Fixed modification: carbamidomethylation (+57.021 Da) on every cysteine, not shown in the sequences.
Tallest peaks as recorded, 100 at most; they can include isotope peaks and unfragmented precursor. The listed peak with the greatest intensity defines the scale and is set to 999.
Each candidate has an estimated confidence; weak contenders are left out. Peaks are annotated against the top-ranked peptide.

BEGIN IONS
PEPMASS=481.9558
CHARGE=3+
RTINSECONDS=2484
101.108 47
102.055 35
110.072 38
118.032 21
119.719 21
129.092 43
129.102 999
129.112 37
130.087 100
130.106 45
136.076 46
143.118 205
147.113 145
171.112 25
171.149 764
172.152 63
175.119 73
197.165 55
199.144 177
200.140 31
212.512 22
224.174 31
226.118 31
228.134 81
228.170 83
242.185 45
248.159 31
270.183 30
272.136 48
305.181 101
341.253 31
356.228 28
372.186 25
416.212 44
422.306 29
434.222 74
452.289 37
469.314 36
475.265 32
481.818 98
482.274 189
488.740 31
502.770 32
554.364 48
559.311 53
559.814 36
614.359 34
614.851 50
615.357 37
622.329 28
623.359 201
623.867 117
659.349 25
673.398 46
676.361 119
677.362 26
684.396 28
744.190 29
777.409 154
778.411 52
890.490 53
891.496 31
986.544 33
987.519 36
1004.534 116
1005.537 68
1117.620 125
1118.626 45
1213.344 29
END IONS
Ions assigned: 147.113 [y1], 248.159 [y2], 305.181 [y3], 434.222 [y4], 676.361 [y6], 777.409 [y7], 890.490 [y8], 1004.534 [y9], 502.770 [y9(2+)], 1117.620 [y10], 559.311 [y10(2+)], 623.359 [y11(2+)], 199.144 [b2], 554.364 [b5], 129.102 [y1-H2O], 130.087 [y1-NH3], 416.212 [y4-H2O], 614.359 [y11-H2O(2+)], 614.851 [y11-NH3(2+)], 422.306 [b4-H2O], 171.149 [a2], 200.140 [internal LN-CO], 228.134 [internal LN], 228.170 [internal VK], 242.185 [internal KL], 341.253 [internal VKL], 356.228 [internal KLN], 372.186 [internal NKE], 469.314 [internal KLNL], 101.108 [Imm-K], 102.055 [Imm-E], 130.106 [y1-H2O 13C], 172.152 [a2 13C], 559.814 [y10(2+) 13C], 615.357 [y11-NH3(2+) 13C], 677.362 [y6 13C], 778.411 [y7 13C], 891.496 [y8 13C], 1005.537 [y9 13C], 1118.626 [y10 13C]
Peptide call: VVKLNLTNKEGTK
How sure: 0.99
Modifications: none
Formula: C63H114N18O20
Theoretical neutral mass: 1442.8457 Da
Precursor mass error: -0.1 ppm
Explained intensity: 74%
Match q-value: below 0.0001
Protein match: 30s ribosomal protein S17-like protein (LtaPh_3538600, A0A640KTH7)
Position in protein: 195-207
Species: Leishmania tarentolae
Observed mass: 1442.846 Da
Stretches of unproven order: N8-K9

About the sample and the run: Species in the dataset: Leishmania tarentolae and Trypanosoma cruzi cruzi. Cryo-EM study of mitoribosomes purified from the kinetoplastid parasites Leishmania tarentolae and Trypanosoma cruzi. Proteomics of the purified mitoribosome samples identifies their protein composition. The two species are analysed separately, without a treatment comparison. The proteins had been digested by trypsin. MS instrument: Q Exactive | fragmentation: HCD.